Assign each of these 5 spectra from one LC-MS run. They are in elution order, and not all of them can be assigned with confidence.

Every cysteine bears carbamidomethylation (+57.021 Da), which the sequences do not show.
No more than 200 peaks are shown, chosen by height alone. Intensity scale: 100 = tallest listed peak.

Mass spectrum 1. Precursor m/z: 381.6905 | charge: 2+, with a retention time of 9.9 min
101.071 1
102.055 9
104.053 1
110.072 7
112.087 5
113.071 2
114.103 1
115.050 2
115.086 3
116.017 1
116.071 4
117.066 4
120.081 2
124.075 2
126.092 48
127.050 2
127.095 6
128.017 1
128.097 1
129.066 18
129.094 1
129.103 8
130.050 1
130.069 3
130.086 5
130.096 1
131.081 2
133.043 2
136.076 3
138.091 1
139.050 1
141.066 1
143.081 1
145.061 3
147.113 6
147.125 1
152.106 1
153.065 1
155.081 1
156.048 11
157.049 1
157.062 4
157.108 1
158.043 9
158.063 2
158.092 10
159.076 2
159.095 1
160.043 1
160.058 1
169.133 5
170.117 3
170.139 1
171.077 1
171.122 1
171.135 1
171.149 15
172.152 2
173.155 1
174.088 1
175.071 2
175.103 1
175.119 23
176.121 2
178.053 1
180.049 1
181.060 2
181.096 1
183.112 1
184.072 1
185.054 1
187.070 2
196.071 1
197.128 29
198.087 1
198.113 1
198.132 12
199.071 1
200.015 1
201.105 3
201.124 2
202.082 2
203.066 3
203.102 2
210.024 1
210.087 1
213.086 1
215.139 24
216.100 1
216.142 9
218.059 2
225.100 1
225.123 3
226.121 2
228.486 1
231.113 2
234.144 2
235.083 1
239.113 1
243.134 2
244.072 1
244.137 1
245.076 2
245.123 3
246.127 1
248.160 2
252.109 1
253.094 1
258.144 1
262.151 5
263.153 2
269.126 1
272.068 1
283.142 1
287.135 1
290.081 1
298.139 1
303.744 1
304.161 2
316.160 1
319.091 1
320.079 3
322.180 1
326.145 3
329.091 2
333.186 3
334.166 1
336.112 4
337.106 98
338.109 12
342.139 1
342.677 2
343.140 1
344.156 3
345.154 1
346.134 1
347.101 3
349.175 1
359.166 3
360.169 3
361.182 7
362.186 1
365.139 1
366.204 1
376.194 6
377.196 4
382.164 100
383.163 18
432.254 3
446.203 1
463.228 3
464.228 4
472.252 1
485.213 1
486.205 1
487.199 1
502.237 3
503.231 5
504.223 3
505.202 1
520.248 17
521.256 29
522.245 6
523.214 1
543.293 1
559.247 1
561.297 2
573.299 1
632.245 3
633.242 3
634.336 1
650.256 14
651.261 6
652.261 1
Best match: EIGSNSR
Reliability: 0.85
Molecular formula: C29H51N11O13
Precursor error: -0.4 ppm
Share of listed intensity explained: 16%
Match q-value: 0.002
Annotated peaks: {"102.055": "a1", "112.087": "imm R-NH3", "157.108": "y1-H2O", "158.092": "y1-NH3", "159.095": "y1-NH3+i", "175.119": "y1", "176.121": "y1+i", "215.139": "a2", "216.142": "a2+i", "225.123": "b2-H2O", "243.134": "b2", "245.123": "y2-NH3", "246.127": "y2-NH3+i", "258.144": "int(IGS)", "262.151": "y2", "346.134": "int(GSNS)", "359.166": "y3-NH3", "376.194": "y3", "446.203": "y4-NH3", "463.228": "y4", "502.237": "y5-H2O", "520.248": "y5"}

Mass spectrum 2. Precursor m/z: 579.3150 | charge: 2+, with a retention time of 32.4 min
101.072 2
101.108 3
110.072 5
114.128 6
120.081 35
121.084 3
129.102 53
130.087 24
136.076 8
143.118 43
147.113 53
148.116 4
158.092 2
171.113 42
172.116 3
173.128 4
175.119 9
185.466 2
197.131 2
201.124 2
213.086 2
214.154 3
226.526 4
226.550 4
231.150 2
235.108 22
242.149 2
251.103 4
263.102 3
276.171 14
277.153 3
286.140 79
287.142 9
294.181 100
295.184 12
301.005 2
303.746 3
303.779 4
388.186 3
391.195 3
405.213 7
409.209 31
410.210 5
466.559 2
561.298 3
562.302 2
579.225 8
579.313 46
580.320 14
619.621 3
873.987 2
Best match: none found

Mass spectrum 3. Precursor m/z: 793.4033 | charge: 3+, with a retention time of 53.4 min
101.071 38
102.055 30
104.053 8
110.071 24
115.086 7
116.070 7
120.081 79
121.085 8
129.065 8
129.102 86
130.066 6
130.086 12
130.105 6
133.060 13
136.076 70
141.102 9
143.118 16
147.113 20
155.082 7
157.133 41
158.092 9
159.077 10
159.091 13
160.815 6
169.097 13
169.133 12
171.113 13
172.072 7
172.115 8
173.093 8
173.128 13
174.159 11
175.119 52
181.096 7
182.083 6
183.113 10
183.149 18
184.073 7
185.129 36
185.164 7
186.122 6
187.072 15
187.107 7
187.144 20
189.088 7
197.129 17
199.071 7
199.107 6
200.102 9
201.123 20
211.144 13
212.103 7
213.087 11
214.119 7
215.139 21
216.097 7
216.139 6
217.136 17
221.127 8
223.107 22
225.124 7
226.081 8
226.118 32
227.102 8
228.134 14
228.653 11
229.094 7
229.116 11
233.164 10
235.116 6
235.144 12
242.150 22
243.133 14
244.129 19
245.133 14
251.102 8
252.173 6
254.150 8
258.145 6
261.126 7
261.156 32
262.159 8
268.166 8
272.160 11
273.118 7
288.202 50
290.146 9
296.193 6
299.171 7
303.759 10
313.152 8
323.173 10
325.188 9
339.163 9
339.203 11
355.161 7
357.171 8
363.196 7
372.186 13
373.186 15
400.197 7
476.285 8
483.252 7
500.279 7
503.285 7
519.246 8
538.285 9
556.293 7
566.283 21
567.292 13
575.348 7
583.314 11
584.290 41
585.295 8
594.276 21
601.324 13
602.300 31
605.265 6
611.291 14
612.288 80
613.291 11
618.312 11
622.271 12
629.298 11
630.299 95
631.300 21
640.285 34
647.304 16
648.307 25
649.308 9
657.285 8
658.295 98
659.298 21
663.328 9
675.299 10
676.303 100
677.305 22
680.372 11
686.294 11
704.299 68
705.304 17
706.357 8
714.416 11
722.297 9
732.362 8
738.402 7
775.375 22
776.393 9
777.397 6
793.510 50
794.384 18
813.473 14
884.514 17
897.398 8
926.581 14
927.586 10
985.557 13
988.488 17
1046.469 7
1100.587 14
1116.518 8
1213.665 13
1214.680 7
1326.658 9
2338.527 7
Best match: VWM(ox)SEKM(ox)LQLDTAVITPDLR
Reliability: 0.85
Molecular formula: C104H172N26O33S2
Precursor error: -5.9 ppm
Share of listed intensity explained: 15%
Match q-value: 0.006
Annotated peaks: {"101.071": "imm Q", "102.055": "imm E", "104.053": "imm M", "158.092": "y1-NH3", "159.091": "imm W", "175.119": "y1", "288.202": "y2", "483.252": "y4-NH3", "500.279": "y4", "519.246": "b8²⁺", "583.314": "y5-H2O", "584.290": "y5-NH3", "585.295": "y5-NH3+i", "601.324": "y5", "714.416": "y6", "813.473": "y7", "884.514": "y8", "985.557": "y9", "988.488": "b17²⁺", "1100.587": "y10", "1213.665": "y11"}

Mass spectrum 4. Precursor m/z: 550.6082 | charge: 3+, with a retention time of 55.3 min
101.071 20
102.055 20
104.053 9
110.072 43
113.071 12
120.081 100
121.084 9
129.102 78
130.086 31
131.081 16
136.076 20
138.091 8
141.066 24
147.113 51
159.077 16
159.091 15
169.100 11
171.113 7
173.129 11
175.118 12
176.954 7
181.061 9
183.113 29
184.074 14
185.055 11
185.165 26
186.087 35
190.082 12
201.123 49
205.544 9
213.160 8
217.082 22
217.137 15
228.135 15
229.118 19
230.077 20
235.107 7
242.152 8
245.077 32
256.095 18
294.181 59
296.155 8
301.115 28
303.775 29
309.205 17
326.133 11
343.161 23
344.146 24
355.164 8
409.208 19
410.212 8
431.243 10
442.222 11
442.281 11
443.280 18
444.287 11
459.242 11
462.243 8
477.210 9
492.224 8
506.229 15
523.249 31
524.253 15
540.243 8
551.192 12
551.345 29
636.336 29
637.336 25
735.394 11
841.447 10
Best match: GTDGQVIDEVINDFK
Reliability: 0.95
Molecular formula: C71H112N18O27
Precursor error: +5.0 ppm
Share of listed intensity explained: 47%
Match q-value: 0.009
Annotated peaks: {"101.071": "imm Q", "102.055": "imm E", "120.081": "imm F", "121.084": "imm F+i", "129.102": "y1-H2O", "130.086": "y1-NH3", "131.081": "a2", "141.066": "b2-H2O", "147.113": "y1", "159.077": "b2", "256.095": "b3-H2O", "294.181": "y2", "301.115": "int(DGQ)", "326.133": "int(DEV-H2O)", "343.161": "int(IND)", "344.146": "int(DEV)", "409.208": "y3", "410.212": "y3+i", "506.229": "y4-NH3", "523.249": "y4", "524.253": "y4+i", "540.243": "b6-H2O", "636.336": "y5"}

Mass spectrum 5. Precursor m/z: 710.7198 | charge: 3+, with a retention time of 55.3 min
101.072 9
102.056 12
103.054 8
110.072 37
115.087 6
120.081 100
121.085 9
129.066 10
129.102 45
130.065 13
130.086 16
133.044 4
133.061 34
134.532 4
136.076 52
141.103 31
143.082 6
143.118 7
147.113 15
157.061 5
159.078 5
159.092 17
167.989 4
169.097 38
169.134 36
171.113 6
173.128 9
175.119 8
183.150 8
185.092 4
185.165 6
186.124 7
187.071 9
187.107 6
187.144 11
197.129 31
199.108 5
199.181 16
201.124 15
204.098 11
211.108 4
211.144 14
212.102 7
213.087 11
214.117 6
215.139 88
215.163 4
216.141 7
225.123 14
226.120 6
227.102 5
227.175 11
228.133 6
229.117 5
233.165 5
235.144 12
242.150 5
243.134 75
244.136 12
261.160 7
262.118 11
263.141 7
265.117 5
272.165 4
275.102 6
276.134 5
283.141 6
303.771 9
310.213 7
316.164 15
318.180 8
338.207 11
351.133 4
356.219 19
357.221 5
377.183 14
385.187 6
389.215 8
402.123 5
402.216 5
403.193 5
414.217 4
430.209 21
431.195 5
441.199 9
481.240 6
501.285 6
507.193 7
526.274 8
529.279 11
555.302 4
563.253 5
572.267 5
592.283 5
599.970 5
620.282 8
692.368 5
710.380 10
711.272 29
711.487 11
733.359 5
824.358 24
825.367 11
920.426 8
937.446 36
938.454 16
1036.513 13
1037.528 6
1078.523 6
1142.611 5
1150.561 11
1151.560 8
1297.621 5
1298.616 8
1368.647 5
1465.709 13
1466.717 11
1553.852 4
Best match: unknown

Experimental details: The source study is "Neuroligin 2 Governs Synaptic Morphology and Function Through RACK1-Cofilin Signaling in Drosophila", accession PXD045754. The sample derives from Drosophila melanogaster. Pull-down of protein complexes from Drosophila adult head lysates with GFP-Trap agarose or GST antibody plus Protein A/G agarose; trypsin digestion; LC-MS/MS on Q Exactive; searched against UniProt Drosophila proteins. The sample: extract: affinity pull-down. Peptides were produced with trypsin as the protease. The measurements used Q Exactive as the mass spectrometer and HCD for fragmentation.